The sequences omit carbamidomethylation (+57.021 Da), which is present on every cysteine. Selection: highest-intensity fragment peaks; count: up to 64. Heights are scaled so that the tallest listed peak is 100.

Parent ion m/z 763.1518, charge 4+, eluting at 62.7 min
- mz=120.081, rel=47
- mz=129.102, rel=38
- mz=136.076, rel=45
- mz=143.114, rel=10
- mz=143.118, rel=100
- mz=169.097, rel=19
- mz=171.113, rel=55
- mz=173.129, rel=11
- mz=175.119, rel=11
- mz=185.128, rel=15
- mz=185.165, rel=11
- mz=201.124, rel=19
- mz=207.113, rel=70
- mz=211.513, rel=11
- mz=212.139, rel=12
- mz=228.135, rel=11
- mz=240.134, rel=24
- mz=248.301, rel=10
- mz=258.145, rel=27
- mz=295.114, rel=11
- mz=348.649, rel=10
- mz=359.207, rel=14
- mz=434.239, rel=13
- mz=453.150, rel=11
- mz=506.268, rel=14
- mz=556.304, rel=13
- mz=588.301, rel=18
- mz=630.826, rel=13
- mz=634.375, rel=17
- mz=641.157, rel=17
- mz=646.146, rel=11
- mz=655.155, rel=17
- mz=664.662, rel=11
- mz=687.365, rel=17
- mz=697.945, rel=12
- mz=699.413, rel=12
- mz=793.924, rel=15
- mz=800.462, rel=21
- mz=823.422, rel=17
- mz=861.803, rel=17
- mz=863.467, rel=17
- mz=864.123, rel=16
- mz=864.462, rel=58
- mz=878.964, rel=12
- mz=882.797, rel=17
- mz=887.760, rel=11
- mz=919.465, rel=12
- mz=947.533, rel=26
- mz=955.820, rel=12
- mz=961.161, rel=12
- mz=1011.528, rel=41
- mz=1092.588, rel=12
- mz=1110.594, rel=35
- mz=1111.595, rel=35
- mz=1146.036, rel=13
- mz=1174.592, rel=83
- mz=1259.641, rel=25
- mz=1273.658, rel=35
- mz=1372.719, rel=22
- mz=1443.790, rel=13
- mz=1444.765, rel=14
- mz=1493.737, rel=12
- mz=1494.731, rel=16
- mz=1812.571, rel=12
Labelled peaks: {"175.119": "y1", "634.375": "y5", "864.462": "y7", "1011.528": "y8", "506.268": "y8^2", "1174.592": "y9", "1273.658": "y10", "171.113": "b2", "258.145": "b3", "699.413": "y6-CH4SO", "800.462": "y7-CH4SO", "947.533": "y8-CH4SO", "1110.594": "y9-CH4SO", "240.134": "b3-H2O", "823.422": "b17-H2O^2", "143.118": "a2", "173.129": "internal LS-CO", "201.124": "internal LS", "120.081": "immonium F", "136.076": "immonium Y", "1111.595": "y9-CH4SO 13C"}
First choice: GLSFGGSLIRPEATGYGLVYFTEAM[Oxidation]LKR (0.90)
Mods: oxidation on M25 | Formula: C139H217N35O40S | Monoisotopic mass: 3048.5743 Da | Precursor error: +1.3 ppm | Intensity explained: 52% | Backbone bonds with an ion: 8 of 27 | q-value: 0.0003 | Source protein: NADP-specific glutamate dehydrogenase (gdhA, P00370) | Residues: 198-225 | Taxon: Escherichia coli | Precursor neutral mass: 3048.578 Da

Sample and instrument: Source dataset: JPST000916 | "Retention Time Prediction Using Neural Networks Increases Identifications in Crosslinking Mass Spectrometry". Derived from Escherichia coli. The study develops a neural network (xiRT) to predict chromatographic retention times of crosslinked peptides and uses them to rescore crosslink identifications. Data come from a DSS-crosslinked E. coli lysate separated by SEC, SCX, hSAX and reversed-phase chromatography, and from a crosslinked Fanconi anaemia monoubiquitin ligase complex separated by SCX and reversed phase. Sample conditions: material: Fanconi anaemia monoubiquitin ligase complex; extract: SCX fractionation; fraction: SCX 25 to 28. Peptides were generated by digestion with trypsin. Source instrument: Q Exactive.